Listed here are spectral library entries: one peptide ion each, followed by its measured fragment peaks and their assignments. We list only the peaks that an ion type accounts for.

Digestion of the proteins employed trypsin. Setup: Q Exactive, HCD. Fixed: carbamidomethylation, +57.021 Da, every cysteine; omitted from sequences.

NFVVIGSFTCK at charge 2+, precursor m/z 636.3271
> (120.081, 100) imm. F
> (129.102, 36) y_1-H2O+
> (130.086, 12) y_1-NH3+
> (143.118, 6) int(IG-CO)
> (147.113, 21) y_1+
> (171.113, 13) int(IG)
> (185.165, 11) int(VI-CO)
> (213.160, 7) int(VI)
> (234.124, 60) a_2+
> (247.144, 6) int(FV)
> (262.118, 41) b_2+
> (307.144, 21) y_2+
> (361.187, 50) b_3+
> (408.190, 12) y_3+
> (447.719, 13) y_8-NH3++
> (555.259, 8) y_4+
> (699.316, 20) y_6+
> (812.401, 20) y_7+
> (911.464, 22) y_8+
> (1010.533, 10) y_9+
Chance of being right: 0.99

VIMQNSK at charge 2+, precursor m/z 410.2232
> (129.103, 15) y_1-H2O+
> (130.087, 9) y_1-NH3+
> (147.113, 13) y_1+
> (185.165, 100) a_2+
> (202.083, 4) int(NS)
> (213.160, 15) b_2+
> (216.134, 5) y_2-H2O+
> (217.137, 7) int(IM-CO)
> (234.145, 15) y_2+
> (243.109, 7) int(QN)
> (245.132, 2) int(IM)
> (260.107, 29) int(MQ)
> (312.131, 2) int(QNS-H2O)
> (330.140, 3) int(QNS)
> (330.178, 5) y_3-H2O+
> (331.161, 11) y_3-NH3+
> (348.188, 41) y_3+
> (373.192, 2) int(IMQ)
> (374.150, 11) int(MQN)
> (458.235, 10) y_4-H2O+
> (459.220, 18) y_4-NH3+
> (461.181, 5) int(MQNS)
> (476.247, 13) y_4+
> (589.280, 5) y_5-H2O+
> (590.265, 6) y_5-NH3+
> (607.287, 85) y_5+
> (703.352, 3) y_6-NH3+
> (720.372, 18) y_6+
Chance of being right: 0.99

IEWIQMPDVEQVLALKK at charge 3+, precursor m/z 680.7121
> (129.102, 40) y_1-H2O+
> (130.086, 8) y_1-NH3+
> (147.113, 13) y_1+
> (159.092, 100) imm. W
> (185.092, 4) int(PD-CO)
> (213.087, 24) int(PD)
> (215.139, 51) a_2+
> (225.124, 6) b_2-H2O+
> (232.112, 11) int(QM-CO)
> (242.150, 28) int(IQ)
> (242.186, 7) int(LK)
> (243.133, 37) b_2+
> (260.107, 6) int(QM)
> (272.176, 45) int(WI-CO)
> (275.208, 16) y_2+
> (288.134, 5) int(EW-CO)
> (298.118, 8) int(EW-H2O)
> (300.172, 16) int(WI)
> (312.155, 12) int(PDV)
> (316.129, 8) int(EW)
> (388.292, 9) y_3+
> (411.201, 10) b_3-H2O+
> (428.229, 25) int(WIQ)
> (429.214, 20) b_3+
> (441.198, 9) int(PDVE)
> (459.329, 16) y_4+
> (542.303, 5) b_4+
> (569.257, 8) int(PDVEQ)
> (572.414, 18) y_5+
> (620.370, 20) y_11++
> (668.325, 9) int(PDVEQV)
> (671.483, 12) y_6+
> (685.889, 4) y_12++
> (686.387, 5) y_12++ M+1
> (741.399, 4) y_13-NH3++
> (799.541, 10) y_7+
> (928.582, 14) y_8+
> (1027.653, 9) y_9+
> (1142.678, 7) y_10+
> (1239.732, 52) y_11+
> (1370.779, 7) y_12+
Chance of being right: 0.99

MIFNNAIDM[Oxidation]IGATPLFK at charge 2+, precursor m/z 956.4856
> (120.081, 62) imm. F
> (129.102, 36) y_1-H2O+
> (147.113, 16) y_1+
> (217.137, 77) a_2+
> (242.150, 12) int(IGA)
> (245.131, 24) b_2+
> (294.182, 39) y_2+
> (300.129, 8) int(NNA)
> (358.213, 10) int(PLF)
> (376.159, 14) int(FNN)
> (447.198, 8) int(FNNA)
> (504.318, 100) y_4+
> (603.265, 8) b_5-NH3+
> (605.367, 19) y_5+
> (674.290, 10) b_6-NH3+
> (691.319, 13) b_6+
> (733.430, 31) y_7+
> (993.534, 10) y_9+
> (1044.574, 19) y_10-CH4SO+
> (1045.579, 21) y_10-CH4SO+ M+1
> (1108.572, 12) y_10+
> (1157.662, 12) y_11-CH4SO+
Chance of being right: 0.99

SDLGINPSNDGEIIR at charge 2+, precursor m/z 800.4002
> (143.118, 13) int(LG-CO)
> (171.113, 13) int(LG)
> (175.119, 16) y_1+
> (201.124, 6) int(DL-CO)
> (215.138, 6) int(EI-CO)
> (225.122, 4) int(EI-H2O)
> (228.134, 7) int(IN)
> (229.117, 7) int(DL)
> (243.133, 6) int(EI)
> (284.196, 5) int(LGI)
> (285.155, 6) int(GIN)
> (316.150, 12) b_3+
> (345.178, 5) a_4+
> (355.160, 12) b_4-H2O+
> (373.171, 42) b_4+
> (398.239, 21) int(LGIN)
> (401.288, 11) y_3+
> (458.261, 10) a_5+
> (486.256, 4) b_5+
> (500.754, 5) y_9++
> (587.351, 33) y_5+
> (816.416, 6) y_7+
> (903.452, 10) y_8+
> (982.491, 4) y_9-H2O+
> (983.485, 5) y_9-NH3+
> (1000.505, 100) y_9+
> (1096.534, 4) y_10-H2O+
> (1097.521, 6) y_10-NH3+
> (1114.547, 63) y_10+
Chance of being right: 0.99

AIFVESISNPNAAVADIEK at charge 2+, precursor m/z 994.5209
> (120.081, 79) imm. F
> (129.102, 12) y_1-H2O+
> (130.086, 8) y_1-NH3+
> (147.113, 15) y_1+
> (157.134, 38) a_2+
> (185.129, 51) b_2+
> (201.124, 10) int(SI)
> (212.103, 10) int(NP)
> (219.150, 44) int(FV-CO)
> (229.118, 15) int(VE)
> (247.144, 36) int(FV)
> (258.146, 14) y_2-H2O+
> (261.160, 9) int(IF)
> (276.156, 14) y_2+
> (283.141, 18) int(PNA)
> (286.141, 6) int(VAD)
> (298.140, 11) int(VES-H2O)
> (316.150, 6) int(VES)
> (332.197, 86) b_3+
> (354.178, 17) int(PNAA)
> (376.187, 22) int(FVE)
> (389.240, 17) y_3+
> (403.271, 11) a_4+
> (431.266, 23) b_4+
> (453.247, 12) int(PNAAV)
> (463.218, 7) int(FVES)
> (504.266, 21) y_4+
> (524.282, 6) int(PNAAVA)
> (560.310, 10) b_5+
> (575.304, 53) y_5+
> (629.330, 20) b_6-H2O+
> (647.342, 10) b_6+
> (674.373, 24) y_6+
> (745.410, 19) y_7+
> (816.453, 8) y_8+
> (930.484, 8) y_9+
> (1027.543, 100) y_10+
> (1141.581, 30) y_11+
> (1228.622, 53) y_12+
> (1341.700, 11) y_13+
> (1428.730, 15) y_14+
> (1557.769, 10) y_15+
Chance of being right: 0.99